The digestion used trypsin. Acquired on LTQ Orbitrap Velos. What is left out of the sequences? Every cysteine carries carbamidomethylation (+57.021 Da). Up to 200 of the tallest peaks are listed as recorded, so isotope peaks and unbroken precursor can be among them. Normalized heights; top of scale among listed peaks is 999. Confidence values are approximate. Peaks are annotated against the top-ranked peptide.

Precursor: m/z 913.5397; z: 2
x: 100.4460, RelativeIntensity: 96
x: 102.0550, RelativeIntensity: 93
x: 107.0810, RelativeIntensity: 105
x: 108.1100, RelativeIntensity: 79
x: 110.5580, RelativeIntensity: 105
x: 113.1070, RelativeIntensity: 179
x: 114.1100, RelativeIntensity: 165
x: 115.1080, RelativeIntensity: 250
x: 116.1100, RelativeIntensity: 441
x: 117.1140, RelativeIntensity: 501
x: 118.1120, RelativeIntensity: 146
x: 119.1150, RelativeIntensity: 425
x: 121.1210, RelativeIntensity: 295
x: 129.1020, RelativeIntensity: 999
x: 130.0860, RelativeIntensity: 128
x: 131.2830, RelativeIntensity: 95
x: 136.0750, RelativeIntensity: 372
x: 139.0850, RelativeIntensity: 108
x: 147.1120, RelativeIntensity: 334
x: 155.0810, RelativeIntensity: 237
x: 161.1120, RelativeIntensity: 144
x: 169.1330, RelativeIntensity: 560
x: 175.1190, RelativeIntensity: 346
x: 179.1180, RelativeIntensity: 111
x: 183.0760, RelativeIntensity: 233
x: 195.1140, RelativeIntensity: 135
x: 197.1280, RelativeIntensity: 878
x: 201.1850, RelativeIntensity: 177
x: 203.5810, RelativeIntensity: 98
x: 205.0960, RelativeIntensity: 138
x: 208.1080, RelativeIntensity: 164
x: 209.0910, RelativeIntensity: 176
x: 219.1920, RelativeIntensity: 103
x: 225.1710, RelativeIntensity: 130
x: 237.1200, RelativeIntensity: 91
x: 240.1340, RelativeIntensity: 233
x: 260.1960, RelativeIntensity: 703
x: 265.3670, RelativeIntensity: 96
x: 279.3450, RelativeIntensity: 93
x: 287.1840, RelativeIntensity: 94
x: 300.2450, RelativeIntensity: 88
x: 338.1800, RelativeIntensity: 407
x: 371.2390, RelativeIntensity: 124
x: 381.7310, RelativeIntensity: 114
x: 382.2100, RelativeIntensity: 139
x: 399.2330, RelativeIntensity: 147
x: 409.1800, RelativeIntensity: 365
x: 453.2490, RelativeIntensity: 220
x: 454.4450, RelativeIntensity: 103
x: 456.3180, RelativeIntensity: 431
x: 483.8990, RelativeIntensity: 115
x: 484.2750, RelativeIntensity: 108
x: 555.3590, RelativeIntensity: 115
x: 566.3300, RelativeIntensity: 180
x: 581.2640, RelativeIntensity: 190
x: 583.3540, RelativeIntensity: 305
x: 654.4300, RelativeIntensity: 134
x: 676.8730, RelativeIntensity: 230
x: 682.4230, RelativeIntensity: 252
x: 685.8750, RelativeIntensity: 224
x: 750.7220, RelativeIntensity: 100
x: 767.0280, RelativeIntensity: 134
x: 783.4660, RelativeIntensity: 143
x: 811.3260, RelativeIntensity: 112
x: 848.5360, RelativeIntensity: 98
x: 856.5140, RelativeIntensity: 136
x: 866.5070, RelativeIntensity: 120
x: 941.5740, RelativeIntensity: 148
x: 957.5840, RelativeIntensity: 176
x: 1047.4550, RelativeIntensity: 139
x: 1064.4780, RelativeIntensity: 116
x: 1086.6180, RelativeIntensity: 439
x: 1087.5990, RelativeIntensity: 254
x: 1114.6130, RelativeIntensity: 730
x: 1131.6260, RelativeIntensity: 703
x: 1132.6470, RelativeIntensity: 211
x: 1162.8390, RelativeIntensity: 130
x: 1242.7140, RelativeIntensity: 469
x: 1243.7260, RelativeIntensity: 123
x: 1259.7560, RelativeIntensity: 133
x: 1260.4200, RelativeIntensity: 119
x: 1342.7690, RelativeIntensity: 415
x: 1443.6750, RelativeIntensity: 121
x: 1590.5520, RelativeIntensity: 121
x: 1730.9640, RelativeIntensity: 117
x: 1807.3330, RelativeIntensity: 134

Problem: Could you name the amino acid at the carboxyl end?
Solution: K (lysine).

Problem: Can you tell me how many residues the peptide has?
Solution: Residue count: 16.

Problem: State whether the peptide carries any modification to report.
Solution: No, none.

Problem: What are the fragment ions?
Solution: y(1)-H2O at 129.1020 | b(10) at 1114.6130 | y(2) at 260.1960 | b(11) at 1242.7140 | a(10) at 1086.6180 | y(4) at 456.3180 | y(1) at 147.1120 | b(5) at 583.3540 | b(6) at 682.4230 | b(12)-H2O²⁺ at 676.8730 | b(12)²⁺ at 685.8750 | b(4)-NH3 at 453.2490 | b(5)-NH3 at 566.3300 | b(3) at 399.2330 | b(7) at 783.4660 | b(3)-NH3 at 382.2100 | a(6) at 654.4300 | y(1)-NH3 at 130.0860 | a(3) at 371.2390 | b(11) M+1 at 1243.7260 | b(8)-H2O at 866.5070 | a(5) at 555.3590 | b(9)-H2O²⁺ at 484.2750 | imm E at 102.0550

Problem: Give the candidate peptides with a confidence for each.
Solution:
1) RIEAIVTTTEKQPVLK 0.99